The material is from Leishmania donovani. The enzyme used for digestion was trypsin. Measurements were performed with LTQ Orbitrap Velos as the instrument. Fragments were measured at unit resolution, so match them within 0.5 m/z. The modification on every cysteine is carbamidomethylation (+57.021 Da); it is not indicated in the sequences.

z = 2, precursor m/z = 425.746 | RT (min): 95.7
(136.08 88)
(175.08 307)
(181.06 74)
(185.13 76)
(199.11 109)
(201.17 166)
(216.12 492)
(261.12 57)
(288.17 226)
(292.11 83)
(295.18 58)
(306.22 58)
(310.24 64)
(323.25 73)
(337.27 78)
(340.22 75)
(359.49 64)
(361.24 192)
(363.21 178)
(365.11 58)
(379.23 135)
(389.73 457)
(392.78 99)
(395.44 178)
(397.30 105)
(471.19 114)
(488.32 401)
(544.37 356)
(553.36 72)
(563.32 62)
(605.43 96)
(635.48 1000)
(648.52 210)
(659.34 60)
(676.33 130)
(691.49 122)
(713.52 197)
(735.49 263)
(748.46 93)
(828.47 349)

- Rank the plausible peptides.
  SQFSLLR
P(correct): 95%

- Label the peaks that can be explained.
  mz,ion
175.08,y1
199.11,b2-NH3
216.12,b2
288.17,y2
363.21,b3
488.32,y4
563.32,b5
635.48,y5
659.34,b6-NH3
676.33,b6

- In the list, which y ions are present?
  y1, y2, y4 and y5.

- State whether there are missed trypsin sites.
  Zero missed sites.

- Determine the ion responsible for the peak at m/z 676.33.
  The peak at m/z 676.33 is the ion b6, which here means the first 6 residues (SQFSLL), charge 1+.

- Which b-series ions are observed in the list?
  b2, b3, b5 and b6.